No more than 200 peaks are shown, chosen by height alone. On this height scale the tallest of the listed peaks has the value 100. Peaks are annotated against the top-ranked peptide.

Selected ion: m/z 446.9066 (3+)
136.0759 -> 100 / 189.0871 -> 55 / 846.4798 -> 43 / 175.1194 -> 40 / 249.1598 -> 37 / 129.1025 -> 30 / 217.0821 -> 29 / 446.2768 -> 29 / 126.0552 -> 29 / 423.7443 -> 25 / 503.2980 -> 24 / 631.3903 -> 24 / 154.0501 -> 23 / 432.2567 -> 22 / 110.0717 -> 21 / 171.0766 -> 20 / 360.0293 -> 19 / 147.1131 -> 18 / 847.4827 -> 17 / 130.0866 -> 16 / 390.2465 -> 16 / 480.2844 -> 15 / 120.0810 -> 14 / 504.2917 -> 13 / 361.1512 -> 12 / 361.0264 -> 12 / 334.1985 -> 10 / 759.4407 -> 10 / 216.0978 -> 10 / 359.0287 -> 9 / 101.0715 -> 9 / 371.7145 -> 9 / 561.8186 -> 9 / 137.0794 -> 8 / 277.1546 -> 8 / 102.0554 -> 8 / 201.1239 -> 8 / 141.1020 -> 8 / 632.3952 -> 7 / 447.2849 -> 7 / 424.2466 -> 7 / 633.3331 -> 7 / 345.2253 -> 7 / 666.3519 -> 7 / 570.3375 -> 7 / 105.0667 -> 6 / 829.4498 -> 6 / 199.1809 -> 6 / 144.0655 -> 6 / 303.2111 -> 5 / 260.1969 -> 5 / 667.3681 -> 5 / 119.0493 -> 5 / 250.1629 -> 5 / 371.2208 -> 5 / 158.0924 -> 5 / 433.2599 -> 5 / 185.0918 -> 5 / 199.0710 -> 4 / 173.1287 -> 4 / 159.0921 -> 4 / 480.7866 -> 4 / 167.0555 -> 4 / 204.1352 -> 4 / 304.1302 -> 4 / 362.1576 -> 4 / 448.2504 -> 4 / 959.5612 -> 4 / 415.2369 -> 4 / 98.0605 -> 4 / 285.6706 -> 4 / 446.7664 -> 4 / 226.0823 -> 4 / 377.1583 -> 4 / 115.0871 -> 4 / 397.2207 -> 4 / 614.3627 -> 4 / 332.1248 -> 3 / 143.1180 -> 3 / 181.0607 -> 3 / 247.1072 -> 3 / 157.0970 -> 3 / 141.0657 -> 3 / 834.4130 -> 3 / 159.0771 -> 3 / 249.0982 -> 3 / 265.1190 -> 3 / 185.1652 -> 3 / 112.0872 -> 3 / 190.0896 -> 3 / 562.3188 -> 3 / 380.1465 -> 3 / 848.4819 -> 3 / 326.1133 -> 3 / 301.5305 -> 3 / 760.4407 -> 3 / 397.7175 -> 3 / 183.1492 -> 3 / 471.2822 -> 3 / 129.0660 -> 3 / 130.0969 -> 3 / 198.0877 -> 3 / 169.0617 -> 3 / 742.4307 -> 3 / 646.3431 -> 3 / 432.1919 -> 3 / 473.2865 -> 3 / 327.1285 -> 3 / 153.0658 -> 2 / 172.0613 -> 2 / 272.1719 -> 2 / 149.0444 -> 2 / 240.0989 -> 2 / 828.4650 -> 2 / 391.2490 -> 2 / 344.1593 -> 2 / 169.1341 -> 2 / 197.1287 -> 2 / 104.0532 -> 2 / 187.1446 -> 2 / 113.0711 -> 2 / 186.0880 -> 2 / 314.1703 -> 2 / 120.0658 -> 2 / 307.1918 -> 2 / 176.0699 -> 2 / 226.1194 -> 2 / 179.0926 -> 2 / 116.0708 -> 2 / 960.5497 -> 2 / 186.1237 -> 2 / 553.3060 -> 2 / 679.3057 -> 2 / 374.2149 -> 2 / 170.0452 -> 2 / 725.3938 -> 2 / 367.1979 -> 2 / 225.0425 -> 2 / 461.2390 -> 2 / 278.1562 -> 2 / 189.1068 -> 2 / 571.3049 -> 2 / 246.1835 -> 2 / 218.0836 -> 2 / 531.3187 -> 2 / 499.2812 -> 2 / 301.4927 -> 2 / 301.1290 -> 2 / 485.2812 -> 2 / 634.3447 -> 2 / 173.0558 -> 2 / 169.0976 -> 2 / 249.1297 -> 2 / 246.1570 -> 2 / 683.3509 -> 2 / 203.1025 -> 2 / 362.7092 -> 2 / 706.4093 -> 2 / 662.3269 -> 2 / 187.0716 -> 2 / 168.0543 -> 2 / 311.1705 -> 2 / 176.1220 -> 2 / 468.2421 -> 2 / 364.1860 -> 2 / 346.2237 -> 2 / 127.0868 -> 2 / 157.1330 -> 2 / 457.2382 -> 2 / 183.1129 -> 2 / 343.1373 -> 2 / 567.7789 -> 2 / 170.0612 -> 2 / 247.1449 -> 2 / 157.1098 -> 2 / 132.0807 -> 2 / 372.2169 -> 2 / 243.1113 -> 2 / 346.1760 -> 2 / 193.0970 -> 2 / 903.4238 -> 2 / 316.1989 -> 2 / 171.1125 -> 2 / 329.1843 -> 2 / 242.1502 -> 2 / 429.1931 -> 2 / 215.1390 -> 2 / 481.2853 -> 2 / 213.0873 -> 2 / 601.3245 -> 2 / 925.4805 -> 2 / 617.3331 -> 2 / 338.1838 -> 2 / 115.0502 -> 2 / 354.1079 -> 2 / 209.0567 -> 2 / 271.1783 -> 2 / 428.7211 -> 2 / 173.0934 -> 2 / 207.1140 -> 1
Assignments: 175.1194 is y1 +R, 303.2111 is y2 +K, 390.2465 is y3 +S, 631.3903 is y5 +QL, 316.1989 is y5++, 759.4407 is y6 +Q, 846.4798 is y7 +S, 423.7443 is y7++, 959.5612 is y8 +L, 480.2844 is y8++, 561.8186 is y9++ +Y, 217.0821 is b2 +SE, 380.1465 is b3 +Y, 157.1098 is y1-H2O, 158.0924 is y1-NH3, 614.3627 is y5-NH3, 307.1918 is y5-H2O++, 371.2208 is y6-H2O++, 371.7145 is y6-NH3++, 828.4650 is y7-H2O, 829.4498 is y7-NH3, 471.2822 is y8-H2O++, 553.3060 is y9-NH3++, 617.3331 is y10-H2O++, 199.0710 is b2-H2O, 189.0871 is a2, 173.1287 is internal LS-CO, 183.1129 is internal LS-H2O, 198.0877 is internal SQ-H2O, 201.1239 is internal LS, 216.0978 is internal SQ, 242.1502 is internal QL, 249.1598 is internal YL-CO, 277.1546 is internal YL, 311.1705 is internal LSQ-H2O, 329.1843 is internal LSQ, 344.1593 is internal SQQ, 346.1760 is internal YLS-H2O, 364.1860 is internal YLS, 457.2382 is internal LSQQ, 101.0715 is imm. Q, 102.0554 is imm. E, 112.0872 is imm. R-NH3, 136.0759 is imm. Y, 137.0794 is imm. Y M+1, 176.1220 is y1 M+1, 190.0896 is a2 M+1, 218.0836 is b2 M+1, 250.1629 is internal YL-CO M+1, 278.1562 is internal YL M+1, 372.2169 is y6-NH3++ M+1, 391.2490 is y3 M+1, 424.2466 is y7++ M+1, 480.7866 is y8++ M+1, 481.2853 is y8++ M+2, 562.3188 is y9++ M+1, 632.3952 is y5 M+1, 760.4407 is y6 M+1, 847.4827 is y7 M+1, 848.4819 is y7 M+2
Putative peptide: SEYLSQQLSKR (99%)
Modified residues: none
Elemental formula: C57H95N17O20
Monoisotopic mass: 1337.6939 Da
Bond coverage: 8 of 10
Residues the ladder does not order: S1-E2, Q7-L8

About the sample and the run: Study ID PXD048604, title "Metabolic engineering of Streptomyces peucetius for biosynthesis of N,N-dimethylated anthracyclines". Species: Streptomyces peucetius subsp. caesius. Digestion enzyme: trypsin. Which instrument and fragmentation? Q Exactive HF and HCD.